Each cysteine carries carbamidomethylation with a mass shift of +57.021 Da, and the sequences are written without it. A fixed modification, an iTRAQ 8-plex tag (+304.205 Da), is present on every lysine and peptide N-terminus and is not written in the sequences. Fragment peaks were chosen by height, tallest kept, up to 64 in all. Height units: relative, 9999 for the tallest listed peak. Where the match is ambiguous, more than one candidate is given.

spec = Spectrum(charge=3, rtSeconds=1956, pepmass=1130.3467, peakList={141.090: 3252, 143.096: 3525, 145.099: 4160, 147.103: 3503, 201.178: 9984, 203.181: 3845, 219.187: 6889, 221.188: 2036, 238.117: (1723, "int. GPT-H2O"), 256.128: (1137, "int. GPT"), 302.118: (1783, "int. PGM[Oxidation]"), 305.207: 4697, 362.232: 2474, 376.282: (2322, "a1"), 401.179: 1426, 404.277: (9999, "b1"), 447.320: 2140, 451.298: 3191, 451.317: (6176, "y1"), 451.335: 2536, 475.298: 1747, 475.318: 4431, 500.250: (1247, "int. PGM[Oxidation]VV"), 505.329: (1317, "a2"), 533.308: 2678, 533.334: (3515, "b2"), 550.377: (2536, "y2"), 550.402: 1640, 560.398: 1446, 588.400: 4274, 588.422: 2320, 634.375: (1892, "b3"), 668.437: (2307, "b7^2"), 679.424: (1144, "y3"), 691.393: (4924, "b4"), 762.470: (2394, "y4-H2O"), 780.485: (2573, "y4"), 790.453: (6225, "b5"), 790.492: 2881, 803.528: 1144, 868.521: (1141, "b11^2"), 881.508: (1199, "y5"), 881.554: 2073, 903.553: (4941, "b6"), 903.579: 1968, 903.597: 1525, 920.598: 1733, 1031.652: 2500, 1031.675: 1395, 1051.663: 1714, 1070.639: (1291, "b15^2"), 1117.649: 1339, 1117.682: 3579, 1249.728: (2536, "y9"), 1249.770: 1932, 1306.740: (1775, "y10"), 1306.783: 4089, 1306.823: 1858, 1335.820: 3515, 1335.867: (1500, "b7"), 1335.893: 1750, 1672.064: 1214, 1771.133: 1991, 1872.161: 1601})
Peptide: VETGVLKPGM[Oxidation]VVTFGPTGLTTEVK 98%
Modified residues: oxidation on M10 | Formula: C132[13C]21H258N35[15N]3O44S | Monoisotopic mass: 3387.9455 Da | Mass error: +21.4 ppm | Precursor neutral mass: 3388.018 Da | Order not shown by the fragments: P8-V11, V12-F14, P16-L19

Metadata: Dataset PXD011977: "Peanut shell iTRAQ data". Derived from Arachis hypogaea. Sample details: run type: fraction series; material: shell; extract: high-pH reversed-phase peptide fraction; itraq channels: mixed treatment conditions. The digest was prepared with trypsin. For these measurements the instrument was TripleTOF 5600.